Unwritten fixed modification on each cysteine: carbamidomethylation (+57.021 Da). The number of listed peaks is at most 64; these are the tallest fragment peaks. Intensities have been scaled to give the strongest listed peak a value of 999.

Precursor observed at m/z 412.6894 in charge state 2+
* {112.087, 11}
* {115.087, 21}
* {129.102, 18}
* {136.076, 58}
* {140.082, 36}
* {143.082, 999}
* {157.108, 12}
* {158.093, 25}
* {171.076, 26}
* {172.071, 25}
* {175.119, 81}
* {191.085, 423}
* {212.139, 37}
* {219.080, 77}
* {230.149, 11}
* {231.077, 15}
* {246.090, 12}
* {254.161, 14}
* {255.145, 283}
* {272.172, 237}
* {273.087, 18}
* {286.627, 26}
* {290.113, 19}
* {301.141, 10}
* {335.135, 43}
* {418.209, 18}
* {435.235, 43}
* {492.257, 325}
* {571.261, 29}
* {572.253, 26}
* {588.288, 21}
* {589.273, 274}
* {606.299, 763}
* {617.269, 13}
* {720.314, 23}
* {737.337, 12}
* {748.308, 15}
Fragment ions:
175.119  y_1
272.172  y_2
435.235  y_3
492.257  y_4
606.299  y_5
737.337  y_6
219.080  b_2
157.108  y_1-18
158.093  y_1-17
254.161  y_2-18
255.145  y_2-17
418.209  y_3-17
589.273  y_5-17
720.314  y_6-17
191.085  a_2
172.071  internal NG
246.090  internal MN
335.135  internal NGY
112.087  R-17 immonium
136.076  Y immonium
Match: SMNGYPR
Conf.: very strong, 99%
Modifications: none
Elemental formula: C34H53N11O11S
Precursor error: -0.5 ppm
Backbone bonds with an ion: 6 of 6
From protein: DnaJ homolog subfamily B member 4 (DNAJB4, Q9UDY4)
Residues the ladder does not order: none

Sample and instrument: Origin (species): Homo sapiens. Fragmentation by HCD.